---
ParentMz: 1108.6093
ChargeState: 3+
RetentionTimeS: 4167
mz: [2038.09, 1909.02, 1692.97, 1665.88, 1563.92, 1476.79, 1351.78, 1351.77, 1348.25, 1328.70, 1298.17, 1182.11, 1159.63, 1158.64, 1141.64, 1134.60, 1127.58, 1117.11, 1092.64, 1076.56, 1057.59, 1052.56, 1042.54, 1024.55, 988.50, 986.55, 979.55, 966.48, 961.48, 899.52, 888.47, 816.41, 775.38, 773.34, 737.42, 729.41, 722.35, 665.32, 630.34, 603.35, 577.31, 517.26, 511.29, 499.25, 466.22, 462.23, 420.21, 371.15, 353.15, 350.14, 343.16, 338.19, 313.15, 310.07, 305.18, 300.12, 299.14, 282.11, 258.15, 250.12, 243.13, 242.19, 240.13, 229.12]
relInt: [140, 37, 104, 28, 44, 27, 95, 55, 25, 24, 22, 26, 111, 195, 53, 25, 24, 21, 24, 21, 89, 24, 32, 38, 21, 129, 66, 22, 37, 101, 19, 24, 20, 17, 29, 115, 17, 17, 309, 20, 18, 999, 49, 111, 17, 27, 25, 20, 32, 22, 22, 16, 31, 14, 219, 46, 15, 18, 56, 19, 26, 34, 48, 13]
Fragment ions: y(3) = 305.18, y(4) = 420.21, y(5) = 517.26, y(6) = 630.34, y(7) = 729.41, y(9) = 899.52, y(10) = 986.55, y(11) = 1057.59, y(12) = 1158.64, y(16) 2+ = 816.41, b(12) = 1351.77, b(14) = 1563.92, b(15) = 1692.97, b(17) = 1909.02, b(18) = 2038.09, y(5)-H2O = 499.25, y(20)-H2O 2+ = 1042.54, b(11)-NH3 2+ = 603.35, internal VE = 229.12, internal EK-H2O = 240.13, internal LK = 242.19, internal IE = 243.13, internal EK = 258.15, internal PDS-H2O = 282.11, internal PDS = 300.12, internal PDSA = 371.15
Shortlist:
1. MLKPLGDRVVIELVESEEKTASGIVLPDSAK (strong)
Modified residues: none
Formula: C146H251N37O48S
Measured neutral mass: 3322.806 Da

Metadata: Protease used: trypsin.